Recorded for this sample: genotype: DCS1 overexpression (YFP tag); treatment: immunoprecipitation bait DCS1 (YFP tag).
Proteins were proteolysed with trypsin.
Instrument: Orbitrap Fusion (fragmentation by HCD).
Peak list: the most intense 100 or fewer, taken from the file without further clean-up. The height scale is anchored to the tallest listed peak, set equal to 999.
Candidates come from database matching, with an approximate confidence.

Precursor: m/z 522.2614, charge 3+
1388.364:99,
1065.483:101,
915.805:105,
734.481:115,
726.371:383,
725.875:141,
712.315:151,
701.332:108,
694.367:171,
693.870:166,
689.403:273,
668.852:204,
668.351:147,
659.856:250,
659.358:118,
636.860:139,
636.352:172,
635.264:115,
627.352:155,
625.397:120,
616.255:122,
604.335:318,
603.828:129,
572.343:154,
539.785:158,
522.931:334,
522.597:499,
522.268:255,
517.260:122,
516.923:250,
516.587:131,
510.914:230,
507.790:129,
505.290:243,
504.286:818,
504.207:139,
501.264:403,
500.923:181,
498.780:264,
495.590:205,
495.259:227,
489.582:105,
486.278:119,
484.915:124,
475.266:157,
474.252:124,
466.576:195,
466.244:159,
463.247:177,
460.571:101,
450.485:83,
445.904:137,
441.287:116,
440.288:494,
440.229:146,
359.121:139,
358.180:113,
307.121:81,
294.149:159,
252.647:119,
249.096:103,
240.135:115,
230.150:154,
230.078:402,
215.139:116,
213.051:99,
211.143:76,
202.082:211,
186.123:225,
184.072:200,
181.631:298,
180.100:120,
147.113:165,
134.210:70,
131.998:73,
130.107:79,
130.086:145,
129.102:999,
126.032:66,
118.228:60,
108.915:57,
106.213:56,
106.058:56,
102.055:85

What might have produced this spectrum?
NDEKELM[+15.9949]GKPLM[+15.9949]K, 99%

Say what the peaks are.
147.113: y1
294.149: y2
504.286: y4
252.647: y4²⁺
689.403: y6
475.266: y8²⁺
539.785: y9²⁺
603.828: y10²⁺
668.351: y11²⁺
445.904: y11³⁺
725.875: y12²⁺
230.078: b2
359.121: b3
616.255: b5
129.102: y1-H2O
130.086: y1-NH3
230.150: y2-CH4SO
440.288: y4-CH4SO
486.278: y4-H2O
507.790: y9-CH4SO²⁺
636.352: y11-CH4SO²⁺
693.870: y12-CH4SO²⁺
213.051: b2-NH3
712.315: b6-NH3
202.082: a2
516.587: precursor-NH3³⁺
358.180: internal PLM[+15.9949]
102.055: immonium E
130.107: y1-H2O M+1
441.287: y4-CH4SO M+1
505.290: y4 M+1
668.852: y11²⁺ M+1
694.367: y12-CH4SO²⁺ M+1